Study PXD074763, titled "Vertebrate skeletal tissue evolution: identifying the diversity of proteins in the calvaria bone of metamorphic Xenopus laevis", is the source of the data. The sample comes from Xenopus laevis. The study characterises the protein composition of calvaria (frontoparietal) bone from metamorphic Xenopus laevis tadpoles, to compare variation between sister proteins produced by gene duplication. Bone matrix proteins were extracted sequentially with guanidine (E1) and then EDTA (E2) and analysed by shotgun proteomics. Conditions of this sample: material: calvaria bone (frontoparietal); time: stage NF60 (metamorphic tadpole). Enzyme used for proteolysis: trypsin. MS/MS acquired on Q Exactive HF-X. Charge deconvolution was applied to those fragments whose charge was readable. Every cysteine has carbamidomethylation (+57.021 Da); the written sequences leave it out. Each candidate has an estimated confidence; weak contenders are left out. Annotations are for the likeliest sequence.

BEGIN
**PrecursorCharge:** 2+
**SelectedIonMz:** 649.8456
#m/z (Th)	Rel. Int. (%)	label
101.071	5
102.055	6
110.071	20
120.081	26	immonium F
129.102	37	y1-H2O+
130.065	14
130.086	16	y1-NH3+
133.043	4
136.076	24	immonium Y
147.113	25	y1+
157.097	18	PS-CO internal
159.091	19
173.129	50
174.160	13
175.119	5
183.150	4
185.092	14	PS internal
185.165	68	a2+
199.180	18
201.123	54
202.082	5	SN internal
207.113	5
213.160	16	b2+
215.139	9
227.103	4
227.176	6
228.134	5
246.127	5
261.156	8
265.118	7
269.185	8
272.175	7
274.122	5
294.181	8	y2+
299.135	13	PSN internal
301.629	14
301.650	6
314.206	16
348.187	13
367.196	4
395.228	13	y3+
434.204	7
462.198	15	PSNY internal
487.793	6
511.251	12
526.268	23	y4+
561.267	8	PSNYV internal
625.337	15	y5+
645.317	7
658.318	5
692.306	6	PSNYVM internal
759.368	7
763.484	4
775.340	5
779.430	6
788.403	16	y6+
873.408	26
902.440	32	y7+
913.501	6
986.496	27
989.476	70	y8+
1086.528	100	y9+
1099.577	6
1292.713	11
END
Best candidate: VLPSNYVMTFK
Assignment confidence: 99%
Modified residues: none
Matched intensity: 55%
Bonds covered: 9 of 10
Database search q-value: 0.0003
Measured neutral mass: 1297.677 Da
Order not shown by the fragments: V1-L2